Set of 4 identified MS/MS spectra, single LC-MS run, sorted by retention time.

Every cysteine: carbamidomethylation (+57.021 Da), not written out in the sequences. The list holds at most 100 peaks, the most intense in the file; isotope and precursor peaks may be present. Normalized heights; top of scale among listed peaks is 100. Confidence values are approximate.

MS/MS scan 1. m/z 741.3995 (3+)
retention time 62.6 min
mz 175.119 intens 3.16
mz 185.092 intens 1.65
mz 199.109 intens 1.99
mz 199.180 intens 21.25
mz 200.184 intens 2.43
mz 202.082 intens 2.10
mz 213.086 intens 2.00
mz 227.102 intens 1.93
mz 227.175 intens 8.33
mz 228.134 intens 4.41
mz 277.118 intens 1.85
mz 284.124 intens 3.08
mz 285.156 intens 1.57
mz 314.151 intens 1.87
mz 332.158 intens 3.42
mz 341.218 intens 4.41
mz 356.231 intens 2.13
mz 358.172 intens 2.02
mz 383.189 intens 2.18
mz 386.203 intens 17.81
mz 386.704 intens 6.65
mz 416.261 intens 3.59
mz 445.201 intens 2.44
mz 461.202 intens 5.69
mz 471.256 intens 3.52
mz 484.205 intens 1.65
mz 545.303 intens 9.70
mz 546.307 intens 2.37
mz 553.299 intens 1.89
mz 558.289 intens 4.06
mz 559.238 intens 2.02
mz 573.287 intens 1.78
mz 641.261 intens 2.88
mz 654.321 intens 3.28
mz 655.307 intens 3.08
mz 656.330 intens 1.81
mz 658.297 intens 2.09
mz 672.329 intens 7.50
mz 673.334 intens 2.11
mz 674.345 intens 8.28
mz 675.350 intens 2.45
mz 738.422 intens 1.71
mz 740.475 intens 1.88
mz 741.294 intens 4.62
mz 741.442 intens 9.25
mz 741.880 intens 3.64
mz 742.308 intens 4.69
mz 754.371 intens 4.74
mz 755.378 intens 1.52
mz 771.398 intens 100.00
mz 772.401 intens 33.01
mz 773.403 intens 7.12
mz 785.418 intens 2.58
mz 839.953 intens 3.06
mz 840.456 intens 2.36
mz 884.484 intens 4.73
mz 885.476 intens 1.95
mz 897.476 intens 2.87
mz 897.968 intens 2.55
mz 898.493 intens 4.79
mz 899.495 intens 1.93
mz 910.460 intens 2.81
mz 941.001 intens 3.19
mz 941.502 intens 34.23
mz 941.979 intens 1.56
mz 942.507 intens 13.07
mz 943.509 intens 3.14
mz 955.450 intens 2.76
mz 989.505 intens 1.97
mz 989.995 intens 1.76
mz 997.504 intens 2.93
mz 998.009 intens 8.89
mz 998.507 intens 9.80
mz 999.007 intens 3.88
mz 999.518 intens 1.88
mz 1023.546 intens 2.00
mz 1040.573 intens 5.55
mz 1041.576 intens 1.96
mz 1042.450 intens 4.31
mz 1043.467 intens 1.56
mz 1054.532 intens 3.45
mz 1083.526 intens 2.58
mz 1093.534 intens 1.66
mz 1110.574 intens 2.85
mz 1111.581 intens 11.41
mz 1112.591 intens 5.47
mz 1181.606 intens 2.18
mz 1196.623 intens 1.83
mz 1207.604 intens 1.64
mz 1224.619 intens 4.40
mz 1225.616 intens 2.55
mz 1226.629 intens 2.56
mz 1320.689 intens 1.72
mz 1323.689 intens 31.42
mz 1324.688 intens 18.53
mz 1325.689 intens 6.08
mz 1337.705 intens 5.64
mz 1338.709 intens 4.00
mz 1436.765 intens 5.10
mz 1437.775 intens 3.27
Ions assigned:
  175.119 y1+
  416.261 y3+
  545.303 y4+
  674.345 y5+
  771.398 y6+
  386.203 y6++
  884.484 y7+
  941.502 y8+
  471.256 y8++
  1040.573 y9+
  1226.629 y11+
  1323.689 y12+
  1436.765 y13+
  839.953 y16++
  897.476 y17++
  998.009 y19++
  227.175 b2+
  341.218 b3+
  785.418 b8+
  898.493 b9+
  1110.574 b11+
  1181.606 b12+
  1337.705 b14+
  656.330 y5-H2O+
  754.371 y6-NH3+
  1023.546 y9-NH3+
  989.505 y19-NH3++
  1320.689 b14-NH3+
  199.180 a2+
  185.092 PD-CO internal
  199.109 PE-CO internal
  202.082 NS internal
  213.086 PD internal
  227.102 PE internal
  228.134 IN internal
  284.124 PDA internal
  356.231 GGKL internal
  358.172 N(deam)GGK internal
  383.189 PDAV internal
  484.205 PEEQ internal
  553.299 PDAVGI internal
  200.184 a2+ iso1
  386.704 y6++ iso1
  546.307 y4+ iso1
  675.350 y5+ iso1
  755.378 y6-NH3+ iso1
  772.401 y6+ iso1
  773.403 y6+ iso2
  840.456 y16++ iso1
  899.495 b9+ iso1
  942.507 y8+ iso1
  943.509 y8+ iso2
  998.507 y19++ iso1
  999.007 y19++ iso2
  999.518 y19++ iso3
  1041.576 y9+ iso1
  1111.581 b11+ iso1
  1112.591 b11+ iso2
  1324.688 y12+ iso1
  1325.689 y12+ iso2
  1338.709 b14+ iso1
  1437.775 y13+ iso1
Top candidate: IINSN(deam)GGKLPDAVGIPEEQLR via the M+1 peak - strong, 90%
Matched intensity: 81%

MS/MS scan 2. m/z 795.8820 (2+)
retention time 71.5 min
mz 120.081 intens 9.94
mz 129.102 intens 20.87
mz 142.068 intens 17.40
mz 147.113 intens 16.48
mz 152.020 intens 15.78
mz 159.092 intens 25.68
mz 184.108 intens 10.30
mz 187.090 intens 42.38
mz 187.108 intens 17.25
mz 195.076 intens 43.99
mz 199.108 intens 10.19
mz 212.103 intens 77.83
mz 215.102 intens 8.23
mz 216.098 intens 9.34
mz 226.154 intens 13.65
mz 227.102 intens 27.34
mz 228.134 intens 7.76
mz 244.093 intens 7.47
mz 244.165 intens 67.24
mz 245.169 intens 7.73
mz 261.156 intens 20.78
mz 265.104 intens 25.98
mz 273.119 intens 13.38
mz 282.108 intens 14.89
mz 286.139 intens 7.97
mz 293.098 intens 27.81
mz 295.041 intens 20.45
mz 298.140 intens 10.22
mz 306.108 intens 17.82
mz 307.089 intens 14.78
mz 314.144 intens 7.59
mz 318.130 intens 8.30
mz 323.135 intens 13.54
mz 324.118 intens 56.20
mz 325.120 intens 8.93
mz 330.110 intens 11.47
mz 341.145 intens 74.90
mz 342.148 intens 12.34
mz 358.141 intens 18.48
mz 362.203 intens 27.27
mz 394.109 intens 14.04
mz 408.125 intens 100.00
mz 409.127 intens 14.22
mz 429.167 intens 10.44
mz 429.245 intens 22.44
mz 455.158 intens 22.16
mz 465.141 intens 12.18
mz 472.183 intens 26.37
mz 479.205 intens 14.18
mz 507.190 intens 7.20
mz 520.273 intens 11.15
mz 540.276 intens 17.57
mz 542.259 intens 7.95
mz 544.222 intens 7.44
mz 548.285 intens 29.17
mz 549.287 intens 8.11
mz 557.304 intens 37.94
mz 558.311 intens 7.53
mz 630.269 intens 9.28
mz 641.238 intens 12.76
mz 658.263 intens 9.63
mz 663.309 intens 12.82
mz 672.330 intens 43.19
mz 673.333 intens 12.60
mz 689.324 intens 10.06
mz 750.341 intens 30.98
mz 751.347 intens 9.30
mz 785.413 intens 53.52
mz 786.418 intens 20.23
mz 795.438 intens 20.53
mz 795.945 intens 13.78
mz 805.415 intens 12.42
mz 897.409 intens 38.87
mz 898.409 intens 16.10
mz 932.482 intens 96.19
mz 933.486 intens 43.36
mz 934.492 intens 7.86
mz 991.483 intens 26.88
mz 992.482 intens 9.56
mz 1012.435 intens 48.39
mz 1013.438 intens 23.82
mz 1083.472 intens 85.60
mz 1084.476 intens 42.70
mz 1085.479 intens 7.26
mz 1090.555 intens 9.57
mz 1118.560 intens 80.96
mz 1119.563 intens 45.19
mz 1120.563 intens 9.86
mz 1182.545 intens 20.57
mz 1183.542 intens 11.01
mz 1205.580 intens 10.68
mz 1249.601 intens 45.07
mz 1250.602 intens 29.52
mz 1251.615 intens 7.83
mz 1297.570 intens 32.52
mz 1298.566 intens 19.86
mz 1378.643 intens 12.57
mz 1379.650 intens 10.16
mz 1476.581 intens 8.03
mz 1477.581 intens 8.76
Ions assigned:
  147.113 y1+
  244.165 y2+
  429.245 y4+
  557.304 y5+
  672.330 y6+
  785.413 y7+
  932.482 y8+
  1118.560 y9+
  1249.601 y10+
  1378.643 y11+
  212.103 b2+
  341.145 b3+
  472.183 b4+
  658.263 b5+
  129.102 y1-H2O+
  226.154 y2-H2O+
  540.276 y5-NH3+
  195.076 b2-NH3+
  323.135 b3-H2O+
  324.118 b3-NH3+
  455.158 b4-NH3+
  641.238 b5-NH3+
  184.108 a2+
  630.269 a5+
  199.108 PE-CO internal
  216.098 DQ-CO internal
  227.102 PE internal
  244.093 DQ internal
  314.144 QGQ internal
  358.141 PEM internal
  544.222 PEMW internal
  120.081 imm. F
  159.092 imm. W
  245.169 y2+ iso1
  325.120 b3-NH3+ iso1
  342.148 b3+ iso1
  558.311 y5+ iso1
  673.333 y6+ iso1
  786.418 y7+ iso1
  933.486 y8+ iso1
  934.492 y8+ iso2
  1119.563 y9+ iso1
  1120.563 y9+ iso2
  1250.602 y10+ iso1
  1251.615 y10+ iso2
  1379.650 y11+ iso1
Top candidate: NPEMWFLDQGQPK via the M+1 peak - strong, 90%
Matched intensity: 53%

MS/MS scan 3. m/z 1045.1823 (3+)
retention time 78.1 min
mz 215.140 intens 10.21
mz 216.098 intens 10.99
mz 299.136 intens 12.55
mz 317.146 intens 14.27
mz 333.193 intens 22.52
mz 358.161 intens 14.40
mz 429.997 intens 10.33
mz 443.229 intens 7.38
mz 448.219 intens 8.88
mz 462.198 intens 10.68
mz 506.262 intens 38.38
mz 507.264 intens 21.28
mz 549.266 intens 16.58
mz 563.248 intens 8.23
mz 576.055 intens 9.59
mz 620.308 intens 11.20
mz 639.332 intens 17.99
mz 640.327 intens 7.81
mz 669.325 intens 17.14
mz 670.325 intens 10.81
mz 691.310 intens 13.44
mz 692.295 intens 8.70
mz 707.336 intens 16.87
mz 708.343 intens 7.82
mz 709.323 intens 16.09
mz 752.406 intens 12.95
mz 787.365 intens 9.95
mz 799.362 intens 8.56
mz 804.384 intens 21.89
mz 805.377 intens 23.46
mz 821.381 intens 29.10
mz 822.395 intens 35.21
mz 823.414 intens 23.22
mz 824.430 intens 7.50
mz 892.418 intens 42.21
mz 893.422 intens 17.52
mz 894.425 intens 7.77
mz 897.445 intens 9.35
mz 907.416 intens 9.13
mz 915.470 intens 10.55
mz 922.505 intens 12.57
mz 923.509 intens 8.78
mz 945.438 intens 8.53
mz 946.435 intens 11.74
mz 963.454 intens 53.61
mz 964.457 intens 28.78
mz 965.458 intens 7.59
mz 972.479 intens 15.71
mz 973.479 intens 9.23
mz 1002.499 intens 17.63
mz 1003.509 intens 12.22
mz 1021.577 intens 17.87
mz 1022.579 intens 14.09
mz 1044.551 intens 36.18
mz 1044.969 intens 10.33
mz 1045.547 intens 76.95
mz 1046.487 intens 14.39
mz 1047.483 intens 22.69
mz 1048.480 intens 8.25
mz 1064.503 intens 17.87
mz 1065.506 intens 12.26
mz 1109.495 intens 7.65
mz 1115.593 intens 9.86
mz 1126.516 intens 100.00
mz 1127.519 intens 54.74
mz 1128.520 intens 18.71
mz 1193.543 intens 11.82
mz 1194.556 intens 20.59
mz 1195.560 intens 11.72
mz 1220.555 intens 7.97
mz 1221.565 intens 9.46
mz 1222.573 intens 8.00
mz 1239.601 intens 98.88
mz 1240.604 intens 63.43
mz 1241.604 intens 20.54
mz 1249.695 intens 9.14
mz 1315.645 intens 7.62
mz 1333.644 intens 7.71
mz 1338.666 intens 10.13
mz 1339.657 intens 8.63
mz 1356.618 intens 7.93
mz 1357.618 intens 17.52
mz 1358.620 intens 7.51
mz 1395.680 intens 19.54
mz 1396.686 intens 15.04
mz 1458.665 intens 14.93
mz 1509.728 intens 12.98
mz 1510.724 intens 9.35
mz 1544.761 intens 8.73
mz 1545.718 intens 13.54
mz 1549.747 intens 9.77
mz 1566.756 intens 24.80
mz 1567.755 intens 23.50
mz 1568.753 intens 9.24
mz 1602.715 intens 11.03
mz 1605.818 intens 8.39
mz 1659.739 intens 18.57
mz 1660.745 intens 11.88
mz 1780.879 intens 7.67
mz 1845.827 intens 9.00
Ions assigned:
  333.193 y2+
  448.219 y3+
  549.266 y4+
  620.308 y5+
  707.336 y6+
  821.381 y7+
  892.418 y8+
  963.454 y9+
  1126.516 y10+
  1239.601 y11+
  1338.666 y12+
  1395.680 y13+
  1509.728 y14+
  1566.756 y15+
  1780.879 y17+
  216.098 b2+
  317.146 b3+
  709.323 b6+
  822.395 b7+
  1064.503 b10+
  945.438 y9-H2O+
  946.435 y9-NH3+
  1109.495 y10-NH3+
  1549.747 y15-NH3+
  299.136 b3-H2O+
  462.198 b4-H2O+
  563.248 b5-H2O+
  691.310 b6-H2O+
  692.295 b6-NH3+
  804.384 b7-H2O+
  805.377 b7-NH3+
  1047.483 b10-NH3+
  1220.555 b12-H2O+
  1333.644 b13-H2O+
  215.140 IT internal
  506.262 YTQI internal
  507.264 YTQI internal iso1
  708.343 y6+ iso1
  893.422 y8+ iso1
  894.425 y8+ iso2
  964.457 y9+ iso1
  965.458 y9+ iso2
  1048.480 b10-NH3+ iso1
  1065.506 b10+ iso1
  1127.519 y10+ iso1
  1128.520 y10+ iso2
  1221.565 b12-H2O+ iso1
  1222.573 b12-H2O+ iso2
  1240.604 y11+ iso1
  1241.604 y11+ iso2
  1396.686 y13+ iso1
  1510.724 y14+ iso1
  1567.755 y15+ iso1
  1568.753 y15+ iso2
Top candidate: TNTYTQIGNASSITLGNGVIYAANSATDWK via the M+2 peak - very strong, 99%
Matched intensity: 64%

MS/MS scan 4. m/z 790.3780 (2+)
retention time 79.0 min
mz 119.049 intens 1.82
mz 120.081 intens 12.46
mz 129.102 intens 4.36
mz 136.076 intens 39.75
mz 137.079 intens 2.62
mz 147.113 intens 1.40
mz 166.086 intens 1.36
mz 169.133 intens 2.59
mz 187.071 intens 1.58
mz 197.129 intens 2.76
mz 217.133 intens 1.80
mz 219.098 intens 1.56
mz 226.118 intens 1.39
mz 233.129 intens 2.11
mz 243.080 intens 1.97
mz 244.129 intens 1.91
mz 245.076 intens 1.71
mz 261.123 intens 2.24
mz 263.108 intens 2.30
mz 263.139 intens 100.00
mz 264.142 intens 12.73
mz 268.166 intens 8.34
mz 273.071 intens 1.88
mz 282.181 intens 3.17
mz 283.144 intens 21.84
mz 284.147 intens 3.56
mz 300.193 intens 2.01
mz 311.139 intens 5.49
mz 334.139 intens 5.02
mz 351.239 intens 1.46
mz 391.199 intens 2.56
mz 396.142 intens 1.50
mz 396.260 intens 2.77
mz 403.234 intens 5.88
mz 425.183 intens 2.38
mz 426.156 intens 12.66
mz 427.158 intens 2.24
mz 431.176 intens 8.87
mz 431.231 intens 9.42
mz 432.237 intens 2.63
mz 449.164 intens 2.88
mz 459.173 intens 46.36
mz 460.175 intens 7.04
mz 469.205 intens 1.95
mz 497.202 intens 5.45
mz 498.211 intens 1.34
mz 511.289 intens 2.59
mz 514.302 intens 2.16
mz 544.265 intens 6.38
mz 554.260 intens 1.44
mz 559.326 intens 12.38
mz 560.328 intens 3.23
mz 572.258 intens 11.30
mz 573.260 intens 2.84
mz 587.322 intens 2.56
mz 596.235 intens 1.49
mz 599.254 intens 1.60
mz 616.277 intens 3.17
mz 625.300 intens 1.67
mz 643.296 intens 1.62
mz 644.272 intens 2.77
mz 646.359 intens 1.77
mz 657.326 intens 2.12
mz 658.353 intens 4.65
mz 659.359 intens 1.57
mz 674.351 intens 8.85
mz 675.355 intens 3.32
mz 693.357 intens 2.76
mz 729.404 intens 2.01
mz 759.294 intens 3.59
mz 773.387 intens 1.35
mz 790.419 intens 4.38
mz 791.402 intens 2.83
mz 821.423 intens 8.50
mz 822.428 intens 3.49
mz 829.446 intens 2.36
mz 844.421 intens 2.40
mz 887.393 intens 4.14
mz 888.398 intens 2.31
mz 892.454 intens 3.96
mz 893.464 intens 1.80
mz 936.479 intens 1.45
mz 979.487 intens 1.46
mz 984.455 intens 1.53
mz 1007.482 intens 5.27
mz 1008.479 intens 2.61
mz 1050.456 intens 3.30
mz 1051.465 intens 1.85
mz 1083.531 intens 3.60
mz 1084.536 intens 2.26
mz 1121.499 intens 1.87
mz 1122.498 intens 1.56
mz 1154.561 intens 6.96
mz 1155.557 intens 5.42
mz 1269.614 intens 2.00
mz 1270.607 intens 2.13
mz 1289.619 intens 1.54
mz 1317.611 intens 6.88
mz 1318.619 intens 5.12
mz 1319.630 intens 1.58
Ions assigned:
  166.086 y1+
  263.139 y2+
  693.357 y6+
  936.479 y8+
  1269.614 y11+
  311.139 b2+
  497.202 b4+
  644.272 b5+
  759.294 b6+
  887.393 b7+
  984.455 b8+
  1154.561 b10+
  1317.611 b11+
  283.144 a2+
  469.205 a4+
  616.277 a5+
  1289.619 a11+
  169.133 PV-CO internal
  187.071 DA internal
  197.129 PV internal
  233.129 YP-CO internal
  244.129 DK internal
  261.123 YP internal
  268.166 PVA internal
  334.139 FDA internal
  391.199 FDK internal
  396.260 KPVA internal
  431.231 PVAY internal
  449.164 DAFD internal
  120.081 imm. F
  136.076 imm. Y
  137.079 imm. Y iso1
  264.142 y2+ iso1
  284.147 a2+ iso1
  432.237 PVAY internal iso1
  888.398 b7+ iso1
  1155.557 b10+ iso1
  1270.607 y11+ iso1
  1318.619 b11+ iso1
  1319.630 b11+ iso2
Top candidate: YFDAFDKPVAYPF - very strong, 99%
Precursor mass error: +1.2 ppm | Matched intensity: 56%

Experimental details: Sample: Segatella baroniae B14. The peptides come from proteins digested with trypsin. Fragmentation: HCD; instrument: Q Exactive HF.